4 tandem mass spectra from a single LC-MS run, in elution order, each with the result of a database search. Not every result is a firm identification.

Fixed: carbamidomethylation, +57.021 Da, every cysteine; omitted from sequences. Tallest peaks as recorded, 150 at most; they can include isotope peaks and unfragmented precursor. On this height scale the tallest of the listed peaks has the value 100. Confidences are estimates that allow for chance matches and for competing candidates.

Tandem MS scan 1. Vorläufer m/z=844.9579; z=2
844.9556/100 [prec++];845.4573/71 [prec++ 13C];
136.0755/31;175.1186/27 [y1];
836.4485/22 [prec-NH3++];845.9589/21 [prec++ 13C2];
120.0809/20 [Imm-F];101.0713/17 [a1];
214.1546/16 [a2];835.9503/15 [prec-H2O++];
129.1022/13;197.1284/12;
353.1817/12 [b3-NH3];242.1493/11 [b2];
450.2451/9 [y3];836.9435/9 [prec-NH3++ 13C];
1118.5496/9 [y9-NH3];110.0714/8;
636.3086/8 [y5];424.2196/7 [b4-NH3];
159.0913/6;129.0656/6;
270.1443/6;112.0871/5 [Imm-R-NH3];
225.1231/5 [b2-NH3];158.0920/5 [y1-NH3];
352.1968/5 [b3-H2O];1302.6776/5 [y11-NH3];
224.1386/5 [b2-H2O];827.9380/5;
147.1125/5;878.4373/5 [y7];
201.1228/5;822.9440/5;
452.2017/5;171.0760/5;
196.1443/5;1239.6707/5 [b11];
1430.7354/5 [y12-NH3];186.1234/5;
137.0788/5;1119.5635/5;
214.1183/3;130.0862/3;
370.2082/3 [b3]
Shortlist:
- QLQALTRLEGEFQR [90%]
PTMs: none | Monoisotopic mass: 1687.9006 Da | Explained intensity: 76% | Bond coverage: 6 of 13

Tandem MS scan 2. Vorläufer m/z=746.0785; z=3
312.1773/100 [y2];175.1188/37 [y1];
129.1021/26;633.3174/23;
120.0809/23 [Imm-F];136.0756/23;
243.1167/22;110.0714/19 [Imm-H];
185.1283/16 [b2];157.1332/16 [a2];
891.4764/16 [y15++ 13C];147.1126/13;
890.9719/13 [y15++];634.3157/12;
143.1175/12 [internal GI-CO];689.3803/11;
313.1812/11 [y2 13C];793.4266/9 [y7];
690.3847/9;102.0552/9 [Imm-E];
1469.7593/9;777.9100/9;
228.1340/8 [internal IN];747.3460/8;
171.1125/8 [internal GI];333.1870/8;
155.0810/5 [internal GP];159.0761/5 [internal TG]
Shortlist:
- LATGINLFTNRLEGPVLDHR [90%]
PTMs: none | Monoisotopic mass: 2235.2124 Da | Explained intensity: 64% | Bond coverage: 5 of 19

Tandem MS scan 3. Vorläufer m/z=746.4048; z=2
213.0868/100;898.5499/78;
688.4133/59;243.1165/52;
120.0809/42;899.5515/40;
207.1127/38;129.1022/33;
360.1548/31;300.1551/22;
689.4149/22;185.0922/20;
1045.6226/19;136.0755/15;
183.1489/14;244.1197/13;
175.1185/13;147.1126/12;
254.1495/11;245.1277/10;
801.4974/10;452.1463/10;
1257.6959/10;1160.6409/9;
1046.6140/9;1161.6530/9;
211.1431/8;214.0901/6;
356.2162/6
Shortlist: no reliable match

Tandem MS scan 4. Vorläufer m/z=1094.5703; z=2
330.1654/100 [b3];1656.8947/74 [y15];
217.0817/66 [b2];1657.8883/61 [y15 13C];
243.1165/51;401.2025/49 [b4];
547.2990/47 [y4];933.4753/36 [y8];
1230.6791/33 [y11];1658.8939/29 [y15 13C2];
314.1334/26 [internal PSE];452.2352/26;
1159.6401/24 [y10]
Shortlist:
- SELAMPSELALLTAVDVWSR [90%]
PTMs: none | Monoisotopic mass: 2187.1246 Da | Explained intensity: 88% | Bond coverage: 8 of 19

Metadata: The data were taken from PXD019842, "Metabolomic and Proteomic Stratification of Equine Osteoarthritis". Source organism: Equus caballus. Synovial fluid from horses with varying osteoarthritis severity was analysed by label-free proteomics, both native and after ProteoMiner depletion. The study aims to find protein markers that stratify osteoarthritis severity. Conditions of this sample: material: synovial fluid; extract: ProteoMiner depleted. Cleaved with trypsin. Mass spectrometer used: Q Exactive.